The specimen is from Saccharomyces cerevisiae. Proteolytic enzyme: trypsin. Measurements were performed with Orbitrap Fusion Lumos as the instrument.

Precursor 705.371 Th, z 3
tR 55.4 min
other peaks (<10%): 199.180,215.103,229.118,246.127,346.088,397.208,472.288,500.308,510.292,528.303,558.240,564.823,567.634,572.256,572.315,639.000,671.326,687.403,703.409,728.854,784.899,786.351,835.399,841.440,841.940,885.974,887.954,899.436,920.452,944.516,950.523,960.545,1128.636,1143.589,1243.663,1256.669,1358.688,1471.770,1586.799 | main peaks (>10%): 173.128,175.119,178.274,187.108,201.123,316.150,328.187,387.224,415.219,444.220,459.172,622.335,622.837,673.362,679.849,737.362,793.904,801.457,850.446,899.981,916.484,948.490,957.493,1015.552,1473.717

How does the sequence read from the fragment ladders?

Charge 3+ and m/z 705.371 put the neutral mass of the precursor at 2113.091 Da.

y-ion ladder, read starting at the C-terminus, from H2O plus a proton (19.018):
y1 175.119: +156.101 = R
y? 444.220: +269.101 = a gap, left open
y? 572.315: +128.095 = K
y? 673.362: +101.047 = T
y? 801.457: +128.095 = K
y? 916.484: +115.027 = D
y? 1015.552: +99.068 = V
y? 1128.636: +113.084 = L/I
y? 1243.663: +115.027 = D
y? 1358.688: +115.025 = D
y? 1473.717: +115.029 = D
y? 1586.799: +113.082 = L/I
Spacing between the final y ion and MH+: 527.30 = a gap, left open

Beginning at a proton (1.007), read the b ions from the N-terminus:
b2 201.123: +200.116 = possibly L/I + S, or T + V
b3 316.150: +115.027 = D
b4 415.219: +99.069 = V
b5 528.303: +113.084 = L/I

Reading, N- to C-terminus: <gap 200.116>DVLLDDDLVDKTK<gap 269.101>R (unresolved stretches are given as masses). Read L as L or I.

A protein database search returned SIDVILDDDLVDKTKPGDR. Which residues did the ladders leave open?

SI weighs 200.116, for the gap of 200.116.
PGD weighs 269.101, for the gap of 269.101.
Whole peptide: calculated 2113.090 Da, measured 2113.091.

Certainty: confident
Interpreted peaks: 173.128 a(2), 175.119 y(1), 187.108 int. DV-CO, 201.123 b(2), 215.103 int. DV, 229.118 int. ID, 316.150 b(3), 328.187 int. IDV, 346.088 int. DDD, 387.224 a(4), 397.208 b(4)-H2O, 415.219 b(4), 444.220 y(4), 459.172 int. LDDD, 500.308 a(5), 510.292 b(5)-H2O, 528.303 b(5), 564.823 y(10)++, 572.315 y(5), 622.335 y(11)++, 622.837 y(11)++ isotope, 673.362 y(6), 679.849 y(12)++, 728.854 y(13)-NH3++, 737.362 y(13)++, 784.899 y(14)-H2O++, 793.904 y(14)++, 801.457 y(7), 841.440 y(15)-H2O++, 841.940 y(15)-NH3++, 850.446 y(15)++, 899.981 y(16)++, 916.484 y(8), 948.490 y(17)-H2O++, 957.493 y(17)++, 1015.552 y(9), 1128.636 y(10), 1243.663 y(11), 1358.688 y(12), 1473.717 y(13), 1586.799 y(14)